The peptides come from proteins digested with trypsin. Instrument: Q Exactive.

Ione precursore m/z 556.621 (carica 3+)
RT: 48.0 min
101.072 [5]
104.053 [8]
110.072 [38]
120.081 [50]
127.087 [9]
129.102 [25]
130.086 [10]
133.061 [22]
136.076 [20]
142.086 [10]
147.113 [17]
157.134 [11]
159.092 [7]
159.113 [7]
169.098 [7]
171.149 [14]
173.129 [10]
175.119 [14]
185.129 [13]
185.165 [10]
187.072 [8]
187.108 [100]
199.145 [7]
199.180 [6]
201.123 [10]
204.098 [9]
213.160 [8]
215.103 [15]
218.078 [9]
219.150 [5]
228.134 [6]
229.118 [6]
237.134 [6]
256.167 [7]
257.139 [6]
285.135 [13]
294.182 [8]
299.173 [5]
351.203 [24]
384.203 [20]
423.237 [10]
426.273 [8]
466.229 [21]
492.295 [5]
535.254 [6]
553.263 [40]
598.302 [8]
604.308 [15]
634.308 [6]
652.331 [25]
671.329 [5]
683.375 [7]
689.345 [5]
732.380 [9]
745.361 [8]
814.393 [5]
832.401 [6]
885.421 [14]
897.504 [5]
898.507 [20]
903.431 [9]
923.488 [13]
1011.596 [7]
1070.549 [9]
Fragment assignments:
  147.113 y1
  294.182 y2
  351.203 y3
  466.229 y4
  553.263 y5
  652.331 y6
  923.488 y9
  1070.549 y10
  604.308 y11++
  215.103 b2
  598.302 b5
  745.361 b6
  832.401 b7
  903.431 b8
  129.102 y1-H2O
  130.086 y1-NH3
  535.254 y5-H2O
  814.393 b7-H2O
  885.421 b8-H2O
  187.108 a2
  157.134 AI-CO internal
  185.129 AI internal
  185.165 IV-CO internal
  213.160 IV internal
  237.134 VH internal
  257.139 HF-CO internal
  285.135 HF internal
  384.203 FVH internal
  110.072 H immonium
  120.081 F immonium
Interpretation: DVFVHFSAIVSDGFK [high]
Mods: none | Formula: C79H114N18O22 | Theoretical neutral mass: 1666.8355 Da | Explained intensity: 65% | Bonds covered: 12 of 14 | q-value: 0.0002 | Neutral mass: 1666.841 Da | Order not shown by the fragments: D1-V2, F3-V4